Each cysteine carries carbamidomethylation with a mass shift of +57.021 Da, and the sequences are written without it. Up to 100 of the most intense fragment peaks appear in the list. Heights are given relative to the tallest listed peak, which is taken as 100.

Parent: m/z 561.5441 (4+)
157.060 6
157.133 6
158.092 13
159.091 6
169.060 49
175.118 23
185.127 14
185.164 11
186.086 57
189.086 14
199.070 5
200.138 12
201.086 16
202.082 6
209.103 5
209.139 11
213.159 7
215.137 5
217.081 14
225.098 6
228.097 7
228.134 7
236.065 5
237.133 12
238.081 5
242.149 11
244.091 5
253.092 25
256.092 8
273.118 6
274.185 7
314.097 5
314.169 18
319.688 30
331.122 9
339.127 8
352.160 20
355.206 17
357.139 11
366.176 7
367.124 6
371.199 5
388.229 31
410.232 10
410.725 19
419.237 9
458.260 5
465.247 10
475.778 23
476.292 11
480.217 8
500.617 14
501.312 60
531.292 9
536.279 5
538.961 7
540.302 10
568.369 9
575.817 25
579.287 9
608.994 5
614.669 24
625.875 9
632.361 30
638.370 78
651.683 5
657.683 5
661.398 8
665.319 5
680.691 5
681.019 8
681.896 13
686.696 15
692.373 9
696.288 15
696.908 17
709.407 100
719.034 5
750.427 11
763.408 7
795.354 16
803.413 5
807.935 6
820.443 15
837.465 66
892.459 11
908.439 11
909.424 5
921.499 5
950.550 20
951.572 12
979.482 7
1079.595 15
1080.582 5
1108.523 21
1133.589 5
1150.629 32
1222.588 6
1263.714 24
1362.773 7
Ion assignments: {"y1": 175.118, "y2": 274.185, "y3": 388.229, "y4": 501.312, "y5": 638.370, "y5^2": 319.688, "y6": 709.407, "y6^2": 355.206, "y7": 837.465, "y7^2": 419.237, "y8": 950.550, "y8^2": 475.778, "y9": 1079.595, "y9^2": 540.302, "y10": 1150.629, "y10^2": 575.817, "y11": 1263.714, "y11^2": 632.361, "y12": 1362.773, "y12^2": 681.896, "y13^2": 750.427, "y13^3": 500.617, "y14^2": 807.935, "y14^3": 538.961, "y16^2": 921.499, "y16^3": 614.669, "y17^3": 657.683, "y18^3": 686.696, "b2": 186.086, "b3": 273.118, "y3-17": 371.199, "y7-17": 820.443, "y7-17^2": 410.725, "y9-18^2": 531.292, "b2-17": 169.060, "b3-17": 256.092, "a2": 158.092, "internal IA-28": 157.133, "internal IA": 185.127, "internal VI-28": 185.164, "internal SE-28": 189.086, "internal SE-18": 199.070, "internal NL-28": 200.138, "internal AE": 201.086, "internal NS": 202.082, "internal AH": 209.103, "internal HV-28": 209.139, "internal VI": 213.159, "internal SE": 217.081, "internal DH-28": 225.098, "internal NL": 228.134, "internal HV": 237.133, "internal IQ": 242.149, "internal EN": 244.091, "internal DH": 253.092, "internal IAE": 314.169, "internal NSE": 331.122, "internal DHV": 352.160, "internal LDH": 366.176, "internal LDHV": 465.247, "internal NLDH": 480.217}
Proposed sequence: ANSENLDHVIAEIQAHLNVR
Est. probability: 99%
Elemental formula: C95H155N31O32 | Mass error: +0.8 ppm | Backbone bonds with an ion: 17 of 19 | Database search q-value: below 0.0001 | From protein: Acetyl-coa carboxylase (ACC1, B7G7S4) | Position in protein: 889-908 | Order not shown by the fragments: A1-N2, N5-L6

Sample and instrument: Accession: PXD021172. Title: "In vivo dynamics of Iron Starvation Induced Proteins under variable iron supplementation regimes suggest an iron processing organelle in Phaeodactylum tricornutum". The sample was prepared from Phaeodactylum tricornutum. Cleavage enzyme: trypsin. Measured on Q Exactive Plus.